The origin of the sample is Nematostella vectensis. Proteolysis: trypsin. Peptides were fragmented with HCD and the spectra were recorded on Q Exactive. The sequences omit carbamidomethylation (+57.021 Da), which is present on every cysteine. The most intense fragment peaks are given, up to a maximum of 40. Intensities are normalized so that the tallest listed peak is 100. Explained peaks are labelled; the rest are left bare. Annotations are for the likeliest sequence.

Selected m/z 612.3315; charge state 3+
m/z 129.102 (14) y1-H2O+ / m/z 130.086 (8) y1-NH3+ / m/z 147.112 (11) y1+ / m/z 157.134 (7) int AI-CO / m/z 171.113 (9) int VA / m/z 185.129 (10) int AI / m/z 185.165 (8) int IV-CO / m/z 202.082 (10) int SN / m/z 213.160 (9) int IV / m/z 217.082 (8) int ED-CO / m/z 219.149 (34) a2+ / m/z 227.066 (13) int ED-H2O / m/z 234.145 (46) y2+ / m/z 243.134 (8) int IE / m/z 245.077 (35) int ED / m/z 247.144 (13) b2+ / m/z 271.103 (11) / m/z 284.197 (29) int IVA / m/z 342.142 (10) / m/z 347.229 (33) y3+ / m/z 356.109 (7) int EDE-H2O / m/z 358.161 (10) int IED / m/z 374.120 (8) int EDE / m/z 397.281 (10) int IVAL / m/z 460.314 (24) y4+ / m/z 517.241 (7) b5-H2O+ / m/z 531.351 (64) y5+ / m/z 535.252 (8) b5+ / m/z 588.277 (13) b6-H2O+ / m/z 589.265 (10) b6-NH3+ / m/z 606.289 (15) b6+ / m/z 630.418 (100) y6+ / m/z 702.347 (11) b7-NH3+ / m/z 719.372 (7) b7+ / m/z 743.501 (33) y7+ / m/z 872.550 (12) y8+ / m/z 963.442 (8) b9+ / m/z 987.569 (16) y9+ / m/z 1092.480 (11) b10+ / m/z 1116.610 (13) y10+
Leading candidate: FVSNSAIEDEIVALLSK [75%]
Precursor neutral mass: 1833.973 Da